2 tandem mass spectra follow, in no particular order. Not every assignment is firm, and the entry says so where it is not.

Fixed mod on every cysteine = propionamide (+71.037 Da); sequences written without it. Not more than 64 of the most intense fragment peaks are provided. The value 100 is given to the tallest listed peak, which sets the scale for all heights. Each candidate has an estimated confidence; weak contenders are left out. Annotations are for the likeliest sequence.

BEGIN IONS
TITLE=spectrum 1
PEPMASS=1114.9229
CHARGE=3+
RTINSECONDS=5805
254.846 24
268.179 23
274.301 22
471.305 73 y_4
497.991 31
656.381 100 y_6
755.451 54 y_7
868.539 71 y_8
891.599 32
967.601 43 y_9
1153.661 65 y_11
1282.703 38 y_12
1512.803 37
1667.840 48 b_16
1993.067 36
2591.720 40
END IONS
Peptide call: VLENAEGDRTTPSIIAYTQEGEVLVGQPAKR selected as M+1 (confidence 0.80); VLENAEGDRTTPSIIAYTQ[+0.9840]EGEVLVGQPAKR (confidence 0.10)

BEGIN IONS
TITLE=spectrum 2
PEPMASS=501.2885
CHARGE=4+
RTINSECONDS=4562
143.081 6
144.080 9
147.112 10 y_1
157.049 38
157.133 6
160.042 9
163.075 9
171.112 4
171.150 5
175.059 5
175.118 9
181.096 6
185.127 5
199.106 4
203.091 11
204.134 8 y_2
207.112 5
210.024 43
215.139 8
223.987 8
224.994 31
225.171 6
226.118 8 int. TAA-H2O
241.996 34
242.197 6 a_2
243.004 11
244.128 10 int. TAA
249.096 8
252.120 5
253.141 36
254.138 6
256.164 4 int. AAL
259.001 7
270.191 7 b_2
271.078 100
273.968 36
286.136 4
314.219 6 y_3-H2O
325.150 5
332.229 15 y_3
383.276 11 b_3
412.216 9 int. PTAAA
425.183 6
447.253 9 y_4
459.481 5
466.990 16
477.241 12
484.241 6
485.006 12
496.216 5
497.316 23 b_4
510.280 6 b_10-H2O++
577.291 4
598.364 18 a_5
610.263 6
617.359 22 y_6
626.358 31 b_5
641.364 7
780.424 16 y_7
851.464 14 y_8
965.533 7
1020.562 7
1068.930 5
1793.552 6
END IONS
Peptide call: RIINEPTAAALAYGLDKGK selected as M+1 (confidence 0.99)
PTMs: none | Formula: C89H149N25O27

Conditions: Digestion: trypsin. Instrument: Q Exactive.